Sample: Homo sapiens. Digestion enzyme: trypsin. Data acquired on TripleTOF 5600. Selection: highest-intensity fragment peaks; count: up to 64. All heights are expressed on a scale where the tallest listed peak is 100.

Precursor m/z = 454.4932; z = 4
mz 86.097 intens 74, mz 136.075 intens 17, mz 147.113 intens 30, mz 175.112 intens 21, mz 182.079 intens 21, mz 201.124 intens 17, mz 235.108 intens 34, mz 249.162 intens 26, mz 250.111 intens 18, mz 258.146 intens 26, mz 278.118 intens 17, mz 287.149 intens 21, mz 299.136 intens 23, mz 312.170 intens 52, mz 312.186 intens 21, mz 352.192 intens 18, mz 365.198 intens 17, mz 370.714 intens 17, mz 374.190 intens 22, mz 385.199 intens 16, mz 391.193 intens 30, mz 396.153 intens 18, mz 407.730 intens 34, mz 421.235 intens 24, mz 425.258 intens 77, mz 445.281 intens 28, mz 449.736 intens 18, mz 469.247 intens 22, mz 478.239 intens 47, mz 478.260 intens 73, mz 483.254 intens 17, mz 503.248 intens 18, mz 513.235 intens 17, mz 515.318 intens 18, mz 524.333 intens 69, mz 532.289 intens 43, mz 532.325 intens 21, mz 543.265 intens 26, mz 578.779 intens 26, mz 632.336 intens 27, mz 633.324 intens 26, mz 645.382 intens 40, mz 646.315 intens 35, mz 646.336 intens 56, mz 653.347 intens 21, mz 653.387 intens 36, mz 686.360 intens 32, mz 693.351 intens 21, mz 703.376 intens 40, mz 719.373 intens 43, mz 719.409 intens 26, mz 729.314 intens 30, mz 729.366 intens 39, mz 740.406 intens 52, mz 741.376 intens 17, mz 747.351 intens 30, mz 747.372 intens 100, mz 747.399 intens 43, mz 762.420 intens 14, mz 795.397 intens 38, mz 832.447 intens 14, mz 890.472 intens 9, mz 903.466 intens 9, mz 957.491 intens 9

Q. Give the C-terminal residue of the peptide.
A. That is arginine (R).

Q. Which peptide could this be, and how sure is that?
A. {"FRLDNTLGGTSEVIHR": 0.99}

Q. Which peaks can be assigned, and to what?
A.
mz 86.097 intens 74 immonium L/I, mz 136.075 intens 17 ?, mz 147.113 intens 30 ?, mz 175.112 intens 21 ?, mz 182.079 intens 21 ?, mz 201.124 intens 17 ?, mz 235.108 intens 34 ?, mz 249.162 intens 26 ?, mz 250.111 intens 18 ?, mz 258.146 intens 26 ?, mz 278.118 intens 17 ?, mz 287.149 intens 21 b2-NH3, mz 299.136 intens 23 ?, mz 312.170 intens 52 ?, mz 312.186 intens 21 ?, mz 352.192 intens 18 ?, mz 365.198 intens 17 ?, mz 370.714 intens 17 ?, mz 374.190 intens 22 b6^2, mz 385.199 intens 16 ?, mz 391.193 intens 30 ?, mz 396.153 intens 18 ?, mz 407.730 intens 34 ?, mz 421.235 intens 24 y7^2, mz 425.258 intens 77 y3, mz 445.281 intens 28 ?, mz 449.736 intens 18 y8^2, mz 469.247 intens 22 y9-H2O^2, mz 478.239 intens 47 ?, mz 478.260 intens 73 y9^2, mz 483.254 intens 17 ?, mz 503.248 intens 18 ?, mz 513.235 intens 17 ?, mz 515.318 intens 18 ?, mz 524.333 intens 69 y4, mz 532.289 intens 43 b4, mz 532.325 intens 21 ?, mz 543.265 intens 26 ?, mz 578.779 intens 26 ?, mz 632.336 intens 27 ?, mz 633.324 intens 26 y12-H2O^2, mz 645.382 intens 40 ?, mz 646.315 intens 35 b12^2, mz 646.336 intens 56 b5, mz 653.347 intens 21 ?, mz 653.387 intens 36 ?, mz 686.360 intens 32 ?, mz 693.351 intens 21 ?, mz 703.376 intens 40 ?, mz 719.373 intens 43 ?, mz 719.409 intens 26 ?, mz 729.314 intens 30 ?, mz 729.366 intens 39 b6-H2O, mz 740.406 intens 52 y6, mz 741.376 intens 17 ?, mz 747.351 intens 30 ?, mz 747.372 intens 100 b6, mz 747.399 intens 43 y14-H2O^2, mz 762.420 intens 14 ?, mz 795.397 intens 38 ?, mz 832.447 intens 14 ?, mz 890.472 intens 9 ?, mz 903.466 intens 9 ?, mz 957.491 intens 9 b9-NH3